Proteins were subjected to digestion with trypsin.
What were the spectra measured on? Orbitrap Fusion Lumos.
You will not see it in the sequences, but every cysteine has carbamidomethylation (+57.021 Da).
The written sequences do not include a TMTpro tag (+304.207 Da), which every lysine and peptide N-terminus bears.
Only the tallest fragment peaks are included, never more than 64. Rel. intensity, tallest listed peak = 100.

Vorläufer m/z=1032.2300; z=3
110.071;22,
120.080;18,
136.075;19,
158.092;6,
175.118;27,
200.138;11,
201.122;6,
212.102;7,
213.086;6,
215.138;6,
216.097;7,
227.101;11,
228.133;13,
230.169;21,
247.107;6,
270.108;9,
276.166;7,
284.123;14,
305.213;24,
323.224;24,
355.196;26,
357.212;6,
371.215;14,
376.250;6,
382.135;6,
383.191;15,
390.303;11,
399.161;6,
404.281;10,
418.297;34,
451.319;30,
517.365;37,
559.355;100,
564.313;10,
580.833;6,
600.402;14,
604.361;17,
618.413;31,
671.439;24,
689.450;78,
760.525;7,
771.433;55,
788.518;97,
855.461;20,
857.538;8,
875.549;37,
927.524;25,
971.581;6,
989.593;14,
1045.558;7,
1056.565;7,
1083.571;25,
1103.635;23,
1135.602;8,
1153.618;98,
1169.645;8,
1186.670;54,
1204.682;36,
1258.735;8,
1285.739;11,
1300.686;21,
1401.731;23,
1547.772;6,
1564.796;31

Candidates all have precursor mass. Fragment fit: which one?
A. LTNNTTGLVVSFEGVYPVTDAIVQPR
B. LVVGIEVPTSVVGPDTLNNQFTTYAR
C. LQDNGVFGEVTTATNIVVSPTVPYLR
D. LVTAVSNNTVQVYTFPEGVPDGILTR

Chosen: D (LVTAVSNNTVQVYTFPEGVPDGILTR). Matched b and y ions per candidate: 2 for A, 3 for B, 3 for C and 19 for D.

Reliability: 0.99
Annotation: immonium F 120.080 | immonium Y 136.075 | y1-NH3 158.092 | y1 175.118 | int VQ-CO 200.138 | int VT 201.122 | int PD 213.086 | int LT 215.138 | int NT 216.097 | int PE 227.101 | int VQ 228.133 | int PDG 270.108 | y2 276.166 | int PEG 284.123 | whole tag 305.213 | int PEGV 383.191 | a1 390.303 | b1 418.297 | b2 517.365 | y5 559.355 | b3-H2O 600.402 | b3 618.413 | b4-H2O 671.439 | b4 689.450 | a5 760.525 | y7 771.433 | b5 788.518 | b6-H2O 857.538 | b6 875.549 | y9 927.524 | b7-H2O 971.581 | b7 989.593 | y10 1056.565 | b8 1103.635 | y11-H2O 1135.602 | y11 1153.618 | b9-H2O 1186.670 | b9 1204.682 | b10-H2O 1285.739 | y12 1300.686 | y13 1401.731 | y14-NH3 1547.772 | y14 1564.796